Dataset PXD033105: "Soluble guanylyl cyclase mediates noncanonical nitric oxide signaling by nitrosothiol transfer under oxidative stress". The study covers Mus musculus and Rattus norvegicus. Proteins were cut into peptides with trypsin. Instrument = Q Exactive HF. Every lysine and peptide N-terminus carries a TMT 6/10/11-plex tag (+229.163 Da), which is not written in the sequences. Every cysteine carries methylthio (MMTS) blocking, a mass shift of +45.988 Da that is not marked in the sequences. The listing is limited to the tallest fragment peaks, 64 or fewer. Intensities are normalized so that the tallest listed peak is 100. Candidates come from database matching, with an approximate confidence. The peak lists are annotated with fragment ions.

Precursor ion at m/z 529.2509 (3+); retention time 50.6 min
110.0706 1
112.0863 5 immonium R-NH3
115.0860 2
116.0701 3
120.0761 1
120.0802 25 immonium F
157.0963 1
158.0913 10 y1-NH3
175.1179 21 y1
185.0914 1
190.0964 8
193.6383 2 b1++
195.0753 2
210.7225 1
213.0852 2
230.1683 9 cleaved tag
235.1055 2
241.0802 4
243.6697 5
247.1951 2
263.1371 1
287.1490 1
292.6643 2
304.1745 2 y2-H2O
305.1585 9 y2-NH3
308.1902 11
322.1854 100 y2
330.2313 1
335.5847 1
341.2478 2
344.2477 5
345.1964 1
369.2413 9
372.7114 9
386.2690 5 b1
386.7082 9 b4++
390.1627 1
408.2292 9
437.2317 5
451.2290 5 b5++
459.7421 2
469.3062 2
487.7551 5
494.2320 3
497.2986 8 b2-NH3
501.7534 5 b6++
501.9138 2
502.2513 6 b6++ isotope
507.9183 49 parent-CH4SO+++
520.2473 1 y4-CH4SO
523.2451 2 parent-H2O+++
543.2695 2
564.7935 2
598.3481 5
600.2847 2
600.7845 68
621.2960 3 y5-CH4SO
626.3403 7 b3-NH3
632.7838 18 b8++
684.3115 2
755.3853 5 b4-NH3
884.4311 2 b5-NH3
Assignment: RQEEETM(ox)DFR 0.99
PTMs: oxidation on M7
Calculated mass: 1584.7405 Da
Bond coverage: 6 of 9
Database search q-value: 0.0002
Neutral mass: 1584.731 Da
Residues the ladder does not order: Q2-E4, M7-D8